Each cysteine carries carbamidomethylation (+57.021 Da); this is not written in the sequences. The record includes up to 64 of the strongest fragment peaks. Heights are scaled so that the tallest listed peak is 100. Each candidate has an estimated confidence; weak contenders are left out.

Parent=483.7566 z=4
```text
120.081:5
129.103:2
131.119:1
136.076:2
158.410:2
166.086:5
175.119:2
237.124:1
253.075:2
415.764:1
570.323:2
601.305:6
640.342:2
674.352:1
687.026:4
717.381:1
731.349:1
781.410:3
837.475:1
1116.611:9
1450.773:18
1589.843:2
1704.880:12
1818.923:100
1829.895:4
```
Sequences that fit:
1. INDRGPYGNDRVISLSR [confident, 99%]
Modifications: none
Monoisotopic mass: 1930.9973 Da
Explained intensity: 69%
Backbone bonds with an ion: 8 of 16
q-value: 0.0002
From protein: Endolytic peptidoglycan transglycosylase RlpA (rlpA, Q8XBQ1)
Organism: Escherichia coli
Order taken from the database: G5-P6, G8-D10, R11-S16
Peak identities:
```text
120.081:5 unassigned
129.103:2 unassigned
131.119:1 unassigned
136.076:2 imm Y
158.410:2 unassigned
166.086:5 unassigned
175.119:2 y(1)+
237.124:1 unassigned
253.075:2 unassigned
415.764:1 y(7)++
570.323:2 unassigned
601.305:6 unassigned
640.342:2 y(11)++
674.352:1 unassigned
687.026:4 unassigned
717.381:1 y(13)++
731.349:1 unassigned
781.410:3 unassigned
837.475:1 unassigned
1116.611:9 y(10)+
1450.773:18 unassigned
1589.843:2 y(14)+
1704.880:12 y(15)+
1818.923:100 y(16)+
1829.895:4 unassigned
```

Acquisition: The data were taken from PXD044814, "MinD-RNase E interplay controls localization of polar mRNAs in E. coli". The origin of the sample is Escherichia coli. Digested with trypsin. Instrument: Q Exactive Plus. Note that fragments of known charge are reported as if singly charged.